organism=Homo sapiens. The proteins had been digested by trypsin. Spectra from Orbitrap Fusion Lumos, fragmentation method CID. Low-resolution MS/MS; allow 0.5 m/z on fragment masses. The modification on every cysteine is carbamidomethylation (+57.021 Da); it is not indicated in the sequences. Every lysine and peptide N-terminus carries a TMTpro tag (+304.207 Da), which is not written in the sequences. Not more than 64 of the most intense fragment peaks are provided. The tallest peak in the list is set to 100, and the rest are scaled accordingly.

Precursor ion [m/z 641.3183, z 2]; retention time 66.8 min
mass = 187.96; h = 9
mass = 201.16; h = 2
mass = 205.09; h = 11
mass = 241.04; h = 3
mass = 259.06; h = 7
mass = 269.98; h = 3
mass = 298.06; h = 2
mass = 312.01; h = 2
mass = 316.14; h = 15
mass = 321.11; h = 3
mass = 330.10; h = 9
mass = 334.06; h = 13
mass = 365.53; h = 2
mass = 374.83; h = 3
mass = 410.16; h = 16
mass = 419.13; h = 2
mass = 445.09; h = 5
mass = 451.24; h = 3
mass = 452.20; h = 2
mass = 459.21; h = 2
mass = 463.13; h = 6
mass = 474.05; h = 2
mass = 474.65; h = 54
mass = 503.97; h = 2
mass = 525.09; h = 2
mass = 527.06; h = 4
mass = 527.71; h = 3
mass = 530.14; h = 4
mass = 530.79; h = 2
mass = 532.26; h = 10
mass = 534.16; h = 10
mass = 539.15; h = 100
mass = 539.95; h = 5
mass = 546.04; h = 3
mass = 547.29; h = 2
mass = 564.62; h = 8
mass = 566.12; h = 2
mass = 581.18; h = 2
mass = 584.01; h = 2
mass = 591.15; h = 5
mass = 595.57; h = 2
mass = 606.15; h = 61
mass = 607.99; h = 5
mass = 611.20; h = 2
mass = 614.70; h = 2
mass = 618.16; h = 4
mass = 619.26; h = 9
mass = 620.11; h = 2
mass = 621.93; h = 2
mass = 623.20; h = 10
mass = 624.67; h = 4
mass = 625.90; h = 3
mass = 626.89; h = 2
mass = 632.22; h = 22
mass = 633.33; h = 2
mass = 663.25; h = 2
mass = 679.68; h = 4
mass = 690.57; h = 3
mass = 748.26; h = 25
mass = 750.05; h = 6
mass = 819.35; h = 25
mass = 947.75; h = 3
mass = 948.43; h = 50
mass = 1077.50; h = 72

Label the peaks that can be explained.
b7 = 1077.50 | b6 = 948.43 | b5 = 819.35 | b4 = 748.26 | precursor-H2O++ = 632.22 | y2-H2O = 316.14 | y2 = 334.06 | y1 = 205.09 | y4 = 534.16 | b2 = 532.26 | b3 = 619.26 | y1-NH3 = 187.96 | y3 = 463.13 | y3-H2O = 445.09 | y5 = 663.25 | b3 isotope = 620.11

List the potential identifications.
NISEAEEW
ID confidence: 0.99
Close rivals: none